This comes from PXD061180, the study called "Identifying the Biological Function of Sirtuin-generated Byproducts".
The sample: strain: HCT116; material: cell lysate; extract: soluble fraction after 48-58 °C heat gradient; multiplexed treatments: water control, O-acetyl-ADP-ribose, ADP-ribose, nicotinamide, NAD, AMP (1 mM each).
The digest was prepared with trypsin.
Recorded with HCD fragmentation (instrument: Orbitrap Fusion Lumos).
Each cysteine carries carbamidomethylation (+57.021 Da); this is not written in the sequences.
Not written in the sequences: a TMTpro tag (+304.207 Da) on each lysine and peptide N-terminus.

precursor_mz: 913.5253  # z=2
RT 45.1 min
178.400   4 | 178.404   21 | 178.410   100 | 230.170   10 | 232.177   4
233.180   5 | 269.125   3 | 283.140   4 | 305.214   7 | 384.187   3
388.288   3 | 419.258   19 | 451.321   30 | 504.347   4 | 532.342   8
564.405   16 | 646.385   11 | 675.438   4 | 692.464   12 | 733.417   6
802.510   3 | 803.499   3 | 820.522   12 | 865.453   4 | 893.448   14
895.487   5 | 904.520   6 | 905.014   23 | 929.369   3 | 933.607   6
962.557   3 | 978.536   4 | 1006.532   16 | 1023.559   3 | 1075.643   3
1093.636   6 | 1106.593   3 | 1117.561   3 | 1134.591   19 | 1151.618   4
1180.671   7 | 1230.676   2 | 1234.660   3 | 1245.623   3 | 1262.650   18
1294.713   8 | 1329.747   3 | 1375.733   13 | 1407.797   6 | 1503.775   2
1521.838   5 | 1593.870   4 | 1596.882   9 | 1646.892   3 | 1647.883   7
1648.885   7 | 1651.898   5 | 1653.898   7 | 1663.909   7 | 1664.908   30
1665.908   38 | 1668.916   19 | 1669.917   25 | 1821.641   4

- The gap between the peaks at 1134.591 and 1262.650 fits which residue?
  The spacing comes out at 128.059. That corresponds to glutamine (Q), residue mass 128.059.

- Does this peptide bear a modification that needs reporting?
  None to report.

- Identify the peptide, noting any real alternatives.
  NLNSCLQQLK (prob. 0.99)

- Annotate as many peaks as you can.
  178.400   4 ? | 178.404   21 ? | 178.410   100 ? | 230.170   10 ? | 232.177   4 ?
233.180   5 ? | 269.125   3 ? | 283.140   4 ? | 305.214   7 cleaved tag | 384.187   3 ?
388.288   3 ? | 419.258   19 b1 | 451.321   30 y1 | 504.347   4 a2 | 532.342   8 b2
564.405   16 y2 | 646.385   11 b3 | 675.438   4 y3-NH3 | 692.464   12 y3 | 733.417   6 b4
802.510   3 y4-H2O | 803.499   3 y4-NH3 | 820.522   12 y4 | 865.453   4 a5 | 893.448   14 b5
895.487   5 ? | 904.520   6 precursor-H2O(2+) | 905.014   23 precursor-NH3(2+) | 929.369   3 ? | 933.607   6 y5
962.557   3 ? | 978.536   4 a6 | 1006.532   16 b6 | 1023.559   3 ? | 1075.643   3 ?
1093.636   6 y6 | 1106.593   3 a7 | 1117.561   3 b7-NH3 | 1134.591   19 b7 | 1151.618   4 ?
1180.671   7 y7 | 1230.676   2 ? | 1234.660   3 a8 | 1245.623   3 b8-NH3 | 1262.650   18 b8
1294.713   8 y8 | 1329.747   3 ? | 1375.733   13 b9 | 1407.797   6 y9 | 1503.775   2 ?
1521.838   5 ? | 1593.870   4 ? | 1596.882   9 ? | 1646.892   3 ? | 1647.883   7 ?
1648.885   7 ? | 1651.898   5 ? | 1653.898   7 ? | 1663.909   7 ? | 1664.908   30 ?
1665.908   38 ? | 1668.916   19 ? | 1669.917   25 ? | 1821.641   4 ?